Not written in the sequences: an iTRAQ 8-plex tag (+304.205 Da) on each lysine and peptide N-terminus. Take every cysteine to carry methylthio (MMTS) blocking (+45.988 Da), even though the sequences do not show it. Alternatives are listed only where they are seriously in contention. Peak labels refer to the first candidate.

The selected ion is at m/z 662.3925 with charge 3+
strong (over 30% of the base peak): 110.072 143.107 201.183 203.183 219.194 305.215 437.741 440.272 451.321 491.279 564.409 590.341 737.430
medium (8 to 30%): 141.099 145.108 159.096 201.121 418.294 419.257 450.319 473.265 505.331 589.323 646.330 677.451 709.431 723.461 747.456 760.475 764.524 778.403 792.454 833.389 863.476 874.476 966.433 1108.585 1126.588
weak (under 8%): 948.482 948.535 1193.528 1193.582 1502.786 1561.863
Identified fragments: y1 +K at 451.321 | y2 +L at 564.409 | y4 +SL at 764.524 | b2 +AD at 491.279 | b3 +V at 590.341 | b4 +F at 737.430 | b5 +H at 874.476 | b5²⁺ at 437.741 | b6²⁺ +A at 473.265 | b7 +Y at 1108.585 | immonium H at 110.072 | whole tag at 305.215
Putative IDs:
1) ADVFHAYLSLLK (near certain)
PTMs: only the fixed ones; Precursor mass error: -2.5 ppm; Backbone bonds with an ion: 9 of 11; Protein match: Cullin-associated NEDD8-dissociated protein 1 (CAND1, Q86VP6); Position in protein: 392-403; Precursor neutral mass: 1984.156 Da; Residues the ladder does not order: A1-D2, S9-L10

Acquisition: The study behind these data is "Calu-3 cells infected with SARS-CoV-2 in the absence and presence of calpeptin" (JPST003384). Sample species: Homo sapiens. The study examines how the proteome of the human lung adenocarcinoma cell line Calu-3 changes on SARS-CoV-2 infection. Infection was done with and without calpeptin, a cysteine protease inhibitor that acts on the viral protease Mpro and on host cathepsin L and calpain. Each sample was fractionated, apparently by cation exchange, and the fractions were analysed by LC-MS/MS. Conditions of this sample: strain: Calu-3; material: cells. Digestion protease: trypsin. Instrument of acquisition: TripleTOF 5600.